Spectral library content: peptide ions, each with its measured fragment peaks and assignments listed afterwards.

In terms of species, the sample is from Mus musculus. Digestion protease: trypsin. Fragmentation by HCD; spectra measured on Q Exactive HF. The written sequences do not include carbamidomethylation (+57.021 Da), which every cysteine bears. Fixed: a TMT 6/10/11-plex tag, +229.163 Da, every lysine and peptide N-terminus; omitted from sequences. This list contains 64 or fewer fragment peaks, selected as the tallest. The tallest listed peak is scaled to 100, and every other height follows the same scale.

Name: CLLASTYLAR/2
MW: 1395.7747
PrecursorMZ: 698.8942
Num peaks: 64
120.081 4
136.076 24 Y immonium
136.898 2
137.438 2
138.639 2
157.134 2
158.092 10 y1-17
173.150 3
175.119 36 y1
175.157 3
176.160 4
186.153 3
188.160 10
208.203 2
213.286 46
214.729 2
215.254 2
217.380 2
229.130 9 y2-17
229.168 2
230.170 100 cleaved tag
230.176 6
237.124 2
242.114 2
244.820 2
246.156 3 y2
248.181 11
249.161 3
266.971 2
273.212 2
282.006 2
301.428 15
323.909 3
326.895 2
327.752 2
349.243 14
350.172 2
362.206 10 a1
376.276 21
377.239 25
390.201 11 b1
460.421 2
462.328 10
475.291 8 a2
487.308 2
490.819 4
503.285 14 b2
505.319 2
592.352 3
616.369 18 b3
644.749 2
657.585 2
687.408 11 b4
717.020 2
774.438 4 b5
781.420 7 y7
857.477 8 b6-18
875.487 4 b6
894.507 4 y8
1007.585 3 y9
1168.333 2
1238.656 10
1239.654 10
1242.661 8
Assignment confidence: secure

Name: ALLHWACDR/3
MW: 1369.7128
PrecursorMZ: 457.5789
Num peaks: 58
120.081 6
132.081 11
133.043 6 C(cam) immonium
158.056 2
158.092 10 y1-17
158.096 2
159.092 66 W immonium
170.060 9
175.119 39 y1
176.116 1
204.080 2 int. AC-28
212.103 1
213.102 1
213.593 7
213.600 4
215.048 2
230.129 4 int. WA-28
230.170 20 cleaved tag
230.176 2
232.075 5 int. AC
241.097 3
248.181 5
256.092 3
258.124 3 int. WA
273.119 7 y2-17
273.212 14 a1
276.065 6 int. CD
290.145 7 y2
296.150 4 int. HW-28
301.207 61 b1
301.424 4
321.063 2
324.145 4 int. HW
332.720 3 b4^2+
347.102 3 int. ACD
376.276 2
386.296 20 a2
413.288 2
413.307 4
414.291 100 b2
415.140 2
430.204 2
433.150 9 y3-17
443.281 1
444.284 2
450.176 8 y3
499.380 12 a3
504.187 5 y4-17
521.213 35 y4
527.375 52 b3
590.408 2
616.283 1
636.439 3 a4
664.434 5 b4
673.239 3
690.266 3 y5-17
707.293 25 y5
844.350 2 y6
Assignment confidence: secure

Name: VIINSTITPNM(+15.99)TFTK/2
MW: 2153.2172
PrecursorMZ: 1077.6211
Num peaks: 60
136.406 3
138.153 3
138.287 3
141.633 3
153.382 3
153.534 3
167.605 3
188.160 5
191.195 4
213.415 9
213.421 85
220.640 4
225.689 4
225.782 4
228.019 4
230.170 100 cleaved tag
230.177 16
248.181 4
272.414 4
301.243 32 a1
301.420 11
301.431 21
303.008 3
319.861 4
328.255 5
329.238 77 b1
329.247 4
347.634 4
376.275 27 y1
392.717 4
396.188 4
408.973 4
413.860 4
414.376 3
442.322 57 b2
446.726 3
450.646 4
477.323 14 y2
494.234 4
501.705 4
527.412 5 a3
555.407 29 b3
584.303 4 y8-17^2+
624.392 24 y3
669.451 16 b4
725.439 7 y4
756.481 7 b5
798.791 4
808.475 5 y5-64
839.518 8 b6-18
857.529 14 b6
858.531 15 b6 isotope
923.522 4
1019.571 19 y7-64
1020.575 20 y7-64 isotope
1072.661 16
1083.569 5 y7
1412.415 5
1536.825 4
2045.954 4
Assignment confidence: secure

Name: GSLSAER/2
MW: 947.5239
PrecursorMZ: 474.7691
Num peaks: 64
154.061 7
157.109 4 y1-18
158.092 26 y1-17
159.077 5 int. SA
172.072 4
173.092 4 int. AE-28
173.129 3 int. SL-28
175.119 100 y1
186.153 3
188.160 6
201.087 6 int. AE
201.123 4 int. SL
213.464 3
213.470 11
214.989 4
216.098 3
226.119 6
227.103 5
230.170 27 cleaved tag
248.181 22
251.114 3
252.098 4
259.197 3 a1
269.124 14
270.145 3
287.135 10 y2-17
287.191 7 b1
288.119 3 int. SAE
301.428 5
304.161 5 y2
318.899 3
336.862 10
340.161 4
346.228 9 a2
350.195 3
358.172 6 y3-17
374.223 26 b2
375.199 5 y3
378.819 3
396.824 3
445.204 5 y4-17
459.312 12 a3
462.231 8 y4
469.298 2 b3-18
487.308 27 b3
544.329 3
546.345 14 a4
556.329 20 b4-18
574.340 55 b4
575.315 4 y5
599.373 3
617.382 14 a5
627.367 5 b5-18
645.377 25 b5
662.347 6 y6
719.369 10
746.425 6 a6
773.380 3
774.419 10 b6
775.380 2
776.390 4
790.405 18
791.406 28
794.413 20
Assignment confidence: secure

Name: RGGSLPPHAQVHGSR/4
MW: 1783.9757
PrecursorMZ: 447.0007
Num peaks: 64
120.081 24
149.024 11
158.093 22 y1-17
166.061 5
175.119 57 y1
190.098 8
190.947 28
195.088 23
200.103 10
207.124 8
213.162 13
213.168 44
228.620 9 y4^2+
230.171 44 cleaved tag
230.177 5
230.967 8
235.119 10
237.135 15
240.929 55
240.941 9
247.178 9
248.181 42
261.869 12
262.151 5 y2
279.880 15
280.179 10
294.177 10 b4^2+
301.424 21
302.146 8 y3-17
303.178 5
317.203 12
319.173 30 y3
322.188 39
323.888 20
334.912 21
336.721 49
338.856 8
344.213 4
350.719 100 b5^2+
352.922 18
368.903 15
369.125 8
376.276 8
377.252 7
386.876 22
390.255 18
399.245 35 b6^2+
418.251 11
418.886 16
439.205 13 y4-17
456.232 30 y4
555.299 22 y5
570.320 8 b4-17
572.301 18
572.336 24
587.348 8 b4
660.388 4
672.437 17 a5
683.360 15 y6
683.403 4 b5-17
700.432 17 b5
736.352 11
738.364 10
754.397 23 y7
Assignment confidence: secure

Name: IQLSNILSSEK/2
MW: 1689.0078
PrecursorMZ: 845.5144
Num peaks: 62
120.081 4
136.076 2
173.150 5
175.119 3
175.156 2
176.160 2
186.153 5
188.160 4
197.128 2
202.082 5 int. SN
213.760 10
214.155 3 int. QL-28
228.134 1 int. NI
229.167 2
230.170 100 cleaved tag
230.176 9
242.150 3 int. QL
248.181 12
248.187 1
301.423 3
311.171 1 int. QLS-18
313.243 2
315.166 4 int. LSN
315.259 21 a1
329.182 2 int. QLS
343.254 28 b1
376.275 23 y1
426.198 2
428.250 2 int. LSNI
443.225 1 int. QLSN
443.317 6 a2
471.313 36 b2
505.318 7 y2
525.264 1
539.283 4
556.309 2
556.402 6 a3
584.397 13 b3
592.350 11 y3
643.434 1 a4
661.372 1 y4-18
671.429 11 b4
679.382 20 y4
757.477 4 a5
767.461 4 b5-18
785.472 25 b5
792.467 14 y5
837.001 2 parent-17^2+
870.560 5 a6
898.556 13 b6
905.549 3 y6
1011.641 6 b7
1019.595 4 y7
1098.671 2 b8
1106.627 6 y8
1167.690 2 b9-18
1219.709 3 y9
1330.740 1 y10-17
1347.764 4 y10
1531.889 3
1532.890 4
1535.898 5
Assignment confidence: secure